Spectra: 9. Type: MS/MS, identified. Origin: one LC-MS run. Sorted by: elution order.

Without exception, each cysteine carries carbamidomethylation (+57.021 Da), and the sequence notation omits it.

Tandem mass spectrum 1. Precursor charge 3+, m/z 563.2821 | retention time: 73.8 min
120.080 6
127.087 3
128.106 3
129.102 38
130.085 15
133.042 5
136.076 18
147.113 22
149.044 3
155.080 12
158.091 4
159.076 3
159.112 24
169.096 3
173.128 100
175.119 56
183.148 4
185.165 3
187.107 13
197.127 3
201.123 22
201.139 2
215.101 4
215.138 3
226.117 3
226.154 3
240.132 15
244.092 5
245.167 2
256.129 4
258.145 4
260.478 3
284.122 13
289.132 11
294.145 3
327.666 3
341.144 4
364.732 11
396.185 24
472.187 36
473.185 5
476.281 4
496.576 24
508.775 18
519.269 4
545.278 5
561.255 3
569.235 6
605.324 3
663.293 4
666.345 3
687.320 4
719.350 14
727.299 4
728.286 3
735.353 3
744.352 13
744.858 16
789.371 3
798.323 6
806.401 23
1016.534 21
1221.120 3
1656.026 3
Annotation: 147.113 [y1], 476.281 [y4], 605.324 [y5], 806.401 [y7], 1016.534 [y9], 508.775 [y9++], 744.352 [y14++], 496.576 [y14+++], 201.123 [b2], 129.102 [y1-H2O], 130.085 [y1-NH3], 789.371 [y7-NH3], 687.320 [y13-NH3++], 735.353 [y14-H2O++], 173.128 [a2], 244.092 [internal GEG], 284.122 [internal PGE], 341.144 [internal PGEG], 472.187 [internal PGEGM], 569.235 [internal PGEGMP], 744.858 [y14++ M+1]
Proposed peptides:
1) TVPGEGMPISNESNKK 0.90
Order not fixed by the main ion series: T1-V2, P3-M7, P8-I9, S10-N11, S13-K15

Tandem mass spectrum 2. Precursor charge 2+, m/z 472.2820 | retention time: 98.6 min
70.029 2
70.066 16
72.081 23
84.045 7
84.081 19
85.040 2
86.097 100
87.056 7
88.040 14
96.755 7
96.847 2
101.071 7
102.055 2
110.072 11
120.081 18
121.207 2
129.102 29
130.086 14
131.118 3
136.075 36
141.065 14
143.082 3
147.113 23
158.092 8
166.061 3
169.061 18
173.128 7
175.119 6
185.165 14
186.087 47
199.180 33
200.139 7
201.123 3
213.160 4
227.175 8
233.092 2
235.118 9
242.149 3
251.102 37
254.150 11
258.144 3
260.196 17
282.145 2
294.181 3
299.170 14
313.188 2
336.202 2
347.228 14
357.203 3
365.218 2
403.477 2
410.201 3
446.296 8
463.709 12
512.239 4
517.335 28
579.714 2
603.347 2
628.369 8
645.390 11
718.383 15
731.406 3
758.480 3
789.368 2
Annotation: 147.113 [y1], 260.196 [y2], 347.228 [y3], 446.296 [y4], 517.335 [y5], 645.390 [y6], 758.480 [y7], 186.087 [b2], 299.170 [b3], 129.102 [y1-H2O], 130.086 [y1-NH3], 628.369 [y6-NH3], 169.061 [b2-NH3], 282.145 [b3-NH3], 410.201 [b4-NH3], 158.092 [a2], 173.128 [internal SL-CO], 201.123 [internal SL], 242.149 [internal LQ], 258.144 [internal AVS], 313.188 [internal LQA], 72.081 [V immonium], 84.045 [Q-NH3 immonium], 84.081 [K-NH3 immonium], 86.097 [L/I immonium], 87.056 [N immonium], 101.071 [Q immonium]
Proposed peptides:
1) ANLQAVSLK 0.99
Order not fixed by the main ion series: A1-N2

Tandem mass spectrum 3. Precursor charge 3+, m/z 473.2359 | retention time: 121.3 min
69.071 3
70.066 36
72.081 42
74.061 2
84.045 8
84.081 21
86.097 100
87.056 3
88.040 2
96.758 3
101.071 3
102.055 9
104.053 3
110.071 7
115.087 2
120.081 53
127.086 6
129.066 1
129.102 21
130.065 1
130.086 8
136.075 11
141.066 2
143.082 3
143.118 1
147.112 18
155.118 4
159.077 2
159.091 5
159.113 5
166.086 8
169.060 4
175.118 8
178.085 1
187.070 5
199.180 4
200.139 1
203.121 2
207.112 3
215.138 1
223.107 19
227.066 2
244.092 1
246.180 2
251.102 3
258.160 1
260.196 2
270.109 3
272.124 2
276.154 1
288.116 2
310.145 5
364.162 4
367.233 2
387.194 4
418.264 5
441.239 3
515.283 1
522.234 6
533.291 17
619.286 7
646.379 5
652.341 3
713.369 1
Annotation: 147.112 [y1], 74.061 [y1++], 364.162 [y3], 522.234 [y5], 619.286 [y6], 310.145 [y6++], 652.341 [b6], 129.102 [y1-H2O], 130.086 [y1-NH3], 70.066 [P immonium], 84.081 [K-NH3 immonium], 120.081 [F immonium], 136.075 [Y immonium]
Proposed peptides:
1) KYFAAAFPSACGK 0.90
Order not fixed by the main ion series: K1-A6, S9-A10, C11-G12

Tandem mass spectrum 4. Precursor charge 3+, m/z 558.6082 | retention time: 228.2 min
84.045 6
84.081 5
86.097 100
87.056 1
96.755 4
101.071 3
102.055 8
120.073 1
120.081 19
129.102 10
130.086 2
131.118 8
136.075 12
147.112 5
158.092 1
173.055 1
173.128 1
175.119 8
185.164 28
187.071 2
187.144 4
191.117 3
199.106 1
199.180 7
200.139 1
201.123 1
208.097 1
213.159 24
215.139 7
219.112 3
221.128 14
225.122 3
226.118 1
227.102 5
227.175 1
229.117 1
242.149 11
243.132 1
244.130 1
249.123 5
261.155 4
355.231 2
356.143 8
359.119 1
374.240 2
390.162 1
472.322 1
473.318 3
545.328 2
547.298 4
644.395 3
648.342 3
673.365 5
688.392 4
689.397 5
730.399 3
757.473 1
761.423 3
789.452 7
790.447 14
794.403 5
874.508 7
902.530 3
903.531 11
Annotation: 147.112 [y1], 261.155 [y2], 374.240 [y3], 794.403 [y7], 249.123 [b2], 129.102 [y1-H2O], 130.086 [y1-NH3], 244.130 [y2-NH3], 221.128 [a2], 356.143 [internal PEE], 390.162 [internal YPE], 84.045 [E-H2O immonium], 84.081 [K-NH3 immonium], 86.097 [L/I immonium], 87.056 [N immonium], 102.055 [E immonium], 120.081 [F immonium], 136.075 [Y immonium]
Proposed peptides:
1) TFYPEEISSM(+15.99)VLNK 0.90
Order not fixed by the main ion series: T1-F2, Y3-I7, S8-V11

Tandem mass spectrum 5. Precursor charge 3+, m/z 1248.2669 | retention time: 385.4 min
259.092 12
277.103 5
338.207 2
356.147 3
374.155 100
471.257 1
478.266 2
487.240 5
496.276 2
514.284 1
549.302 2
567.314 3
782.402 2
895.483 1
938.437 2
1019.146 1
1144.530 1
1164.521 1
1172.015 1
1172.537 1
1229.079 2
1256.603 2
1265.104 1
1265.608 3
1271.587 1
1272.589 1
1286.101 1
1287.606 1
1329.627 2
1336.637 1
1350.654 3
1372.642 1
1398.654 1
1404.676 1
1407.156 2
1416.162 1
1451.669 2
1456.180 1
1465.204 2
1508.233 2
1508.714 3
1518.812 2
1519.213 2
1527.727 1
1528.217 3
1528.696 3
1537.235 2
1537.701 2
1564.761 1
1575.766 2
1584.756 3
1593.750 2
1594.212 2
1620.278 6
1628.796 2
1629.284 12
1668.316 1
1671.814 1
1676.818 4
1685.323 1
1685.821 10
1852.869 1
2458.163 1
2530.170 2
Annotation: 277.103 [y2], 374.155 [y3], 487.240 [y4], 1329.627 [y13], 1256.603 [y23++], 514.284 [b5], 1852.869 [b17], 1265.104 [b23++], 1628.796 [b31++], 1685.323 [b32++], 259.092 [y2-H2O], 356.147 [y3-H2O], 338.207 [b3-H2O], 496.276 [b5-H2O], 567.314 [b6-H2O], 782.402 [b8-H2O], 895.483 [b9-H2O], 1398.654 [b26-NH3++], 1456.180 [b27-NH3++], 1527.727 [b29-H2O++], 1528.217 [b29-NH3++], 1584.756 [b30-NH3++], 1620.278 [b31-NH3++], 1676.818 [b32-NH3++], 1265.608 [b23++ M+1]
Proposed peptides:
1) EILGTAQSLGCTVEQQHPHDVIDGINDGSIAIPEE 0.90
Order not fixed by the main ion series: E1-T5, A6-T12, V13-H17, P18-I22, G24-A31

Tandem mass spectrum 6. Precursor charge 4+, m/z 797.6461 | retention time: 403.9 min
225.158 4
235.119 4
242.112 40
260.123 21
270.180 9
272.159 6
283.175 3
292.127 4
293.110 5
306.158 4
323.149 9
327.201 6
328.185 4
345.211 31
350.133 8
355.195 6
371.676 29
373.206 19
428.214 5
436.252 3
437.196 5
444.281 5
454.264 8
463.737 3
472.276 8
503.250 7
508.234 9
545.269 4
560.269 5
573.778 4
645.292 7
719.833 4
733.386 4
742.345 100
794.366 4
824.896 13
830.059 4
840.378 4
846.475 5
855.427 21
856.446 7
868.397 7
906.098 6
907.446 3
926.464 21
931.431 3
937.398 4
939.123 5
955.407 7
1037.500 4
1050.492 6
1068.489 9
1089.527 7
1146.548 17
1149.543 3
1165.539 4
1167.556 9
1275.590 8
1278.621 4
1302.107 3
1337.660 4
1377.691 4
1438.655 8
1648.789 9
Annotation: 306.158 [y2], 437.196 [y3], 508.234 [y4], 645.292 [y5], 323.149 [y5++], 742.345 [y6], 371.676 [y6++], 855.427 [y7], 428.214 [y7++], 926.464 [y8], 463.737 [y8++], 1089.527 [y9], 545.269 [y9++], 1146.548 [y10], 573.778 [y10++], 1275.590 [y11], 1438.655 [y12], 719.833 [y12++], 1648.789 [y14], 824.896 [y14++], 830.059 [y23+++], 1302.107 [y24++], 868.397 [y24+++], 906.098 [y25+++], 939.123 [y26+++], 260.123 [b3], 373.206 [b4], 472.276 [b5], 242.112 [b3-H2O], 355.195 [b4-H2O], 454.264 [b5-H2O], 345.211 [a4], 444.281 [a5], 235.119 [internal PH], 270.180 [internal GIV], 272.159 [internal TGI], 292.127 [internal GYA], 293.110 [internal YE], 328.185 [internal VLD], 350.133 [internal YEG], 503.250 [internal PIYE], 560.269 [internal PIYEG]
Proposed peptides:
1) TTGIVLDSGDGVSHTVPIYEGYALPHAMMR 0.99
Order not fixed by the main ion series: T1-G3, S8-V16, P17-I18, M29-R30

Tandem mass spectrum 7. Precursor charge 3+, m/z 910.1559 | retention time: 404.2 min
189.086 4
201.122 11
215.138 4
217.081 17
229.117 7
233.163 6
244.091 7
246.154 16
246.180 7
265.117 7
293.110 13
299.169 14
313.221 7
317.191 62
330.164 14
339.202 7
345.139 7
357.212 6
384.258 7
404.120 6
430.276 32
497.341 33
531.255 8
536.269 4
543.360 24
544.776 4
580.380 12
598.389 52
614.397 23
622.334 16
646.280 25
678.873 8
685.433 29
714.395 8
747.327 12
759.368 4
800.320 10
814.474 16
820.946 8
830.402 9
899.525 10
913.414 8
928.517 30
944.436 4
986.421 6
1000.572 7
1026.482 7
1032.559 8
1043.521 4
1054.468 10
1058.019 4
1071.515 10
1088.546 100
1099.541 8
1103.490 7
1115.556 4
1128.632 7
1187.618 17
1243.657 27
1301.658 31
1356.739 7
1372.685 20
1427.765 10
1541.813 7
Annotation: 246.154 [y2], 317.191 [y3], 430.276 [y4], 543.360 [y5], 614.397 [y6], 685.433 [y7], 814.474 [y8], 928.517 [y9], 1088.546 [y10], 544.776 [y10++], 1187.618 [y11], 1301.658 [y12], 1372.685 [y13], 313.221 [b3], 384.258 [b4], 497.341 [b5], 598.389 [b6], 899.525 [b9], 1000.572 [b10], 1128.632 [b12], 1243.657 [b13], 622.334 [b13++], 1356.739 [b14], 678.873 [b14++], 1427.765 [b15], 714.395 [b15++], 1541.813 [b16], 820.946 [b17++], 1058.019 [b21++], 1071.515 [y10-NH3], 536.269 [y10-NH3++], 580.380 [b6-H2O], 201.122 [internal DI-CO], 215.138 [internal LT], 229.117 [internal DI], 244.091 [internal NE], 299.169 [internal IAN], 345.139 [internal TGAD], 357.212 [internal AALT], 404.120 [internal CNE], 531.255 [internal PGFTGA]
Proposed peptides:
1) KLAALTPGFTGADIANVCNEAALIAAR 0.99
Order not fixed by the main ion series: K1-A3, P7-F9, G11-A12, A26-R27

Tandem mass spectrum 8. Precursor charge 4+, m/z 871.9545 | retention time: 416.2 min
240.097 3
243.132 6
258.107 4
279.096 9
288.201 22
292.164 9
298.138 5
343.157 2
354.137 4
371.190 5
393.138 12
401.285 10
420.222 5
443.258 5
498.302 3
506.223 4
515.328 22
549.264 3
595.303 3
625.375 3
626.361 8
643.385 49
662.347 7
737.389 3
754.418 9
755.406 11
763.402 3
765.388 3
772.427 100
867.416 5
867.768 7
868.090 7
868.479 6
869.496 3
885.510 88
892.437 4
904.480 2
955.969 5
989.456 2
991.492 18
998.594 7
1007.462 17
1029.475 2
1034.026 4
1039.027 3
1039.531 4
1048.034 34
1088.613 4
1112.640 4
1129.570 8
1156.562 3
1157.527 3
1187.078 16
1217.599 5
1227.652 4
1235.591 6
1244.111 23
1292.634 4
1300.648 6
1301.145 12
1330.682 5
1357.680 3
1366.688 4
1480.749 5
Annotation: 288.201 [y2], 401.285 [y3], 515.328 [y4], 643.385 [y5], 772.427 [y6], 885.510 [y7], 443.258 [y7++], 998.594 [y8], 1112.640 [y9], 1227.652 [y10], 292.164 [b2], 420.222 [b3], 549.264 [b4], 662.347 [b5], 763.402 [b6], 892.437 [b7], 1007.462 [b8], 1217.599 [b10], 1330.682 [b11], 955.969 [b16++], 991.492 [b17++], 1048.034 [b18++], 1129.570 [b19++], 1187.078 [b20++], 1244.111 [b21++], 1300.648 [b22++], 498.302 [y4-NH3], 626.361 [y5-NH3], 754.418 [y6-H2O], 755.406 [y6-NH3], 868.479 [y7-NH3], 989.456 [b8-H2O], 1039.027 [b18-H2O++], 1235.591 [b21-NH3++], 240.097 [internal QE-H2O], 243.132 [internal EL], 258.107 [internal QE], 279.096 [internal YD], 343.157 [internal DNL], 371.190 [internal QEL], 393.138 [internal YDN], 506.223 [internal LYDN], 1039.531 [b18-H2O++ M+1], 1301.145 [b22++ M+1]
Proposed peptides:
1) YKQELTEDPIIQSHLDALYDNLLEQNLLR 0.99
Order not fixed by the main ion series: Y1-K2, P9-I10, Q12-D16, L28-R29

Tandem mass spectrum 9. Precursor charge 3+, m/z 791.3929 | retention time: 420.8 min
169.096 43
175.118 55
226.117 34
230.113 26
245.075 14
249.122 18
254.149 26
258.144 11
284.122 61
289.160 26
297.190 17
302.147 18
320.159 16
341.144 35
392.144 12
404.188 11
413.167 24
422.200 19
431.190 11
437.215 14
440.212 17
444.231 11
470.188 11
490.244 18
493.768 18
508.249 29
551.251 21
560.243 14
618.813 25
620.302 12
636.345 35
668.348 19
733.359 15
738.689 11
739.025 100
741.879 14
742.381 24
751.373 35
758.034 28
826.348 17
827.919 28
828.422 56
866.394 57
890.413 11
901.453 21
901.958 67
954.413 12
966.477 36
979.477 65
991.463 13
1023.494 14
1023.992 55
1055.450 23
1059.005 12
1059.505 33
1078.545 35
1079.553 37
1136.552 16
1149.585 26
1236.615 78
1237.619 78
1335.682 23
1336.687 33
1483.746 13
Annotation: 175.118 [y1], 289.160 [y2], 404.188 [y3], 551.251 [y4], 826.348 [y6], 954.413 [y7], 1055.450 [y8], 230.113 [b2], 620.302 [b5], 890.413 [y7-CH4SO]
Proposed peptides:
1) TQNYLALTVAELTQQM(+15.99)FDNR 0.90
Order not fixed by the main ion series: T1-Q2, N3-L5, A6-L12, Q15-M16

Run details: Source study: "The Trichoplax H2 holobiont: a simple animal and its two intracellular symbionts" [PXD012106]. The sample was prepared from Trichoplax sp. H2. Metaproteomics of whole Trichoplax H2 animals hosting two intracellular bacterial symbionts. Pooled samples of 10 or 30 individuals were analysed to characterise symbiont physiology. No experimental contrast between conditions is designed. The proteins underwent trypsin digestion. Instrument: Q Exactive (fragmentation by HCD).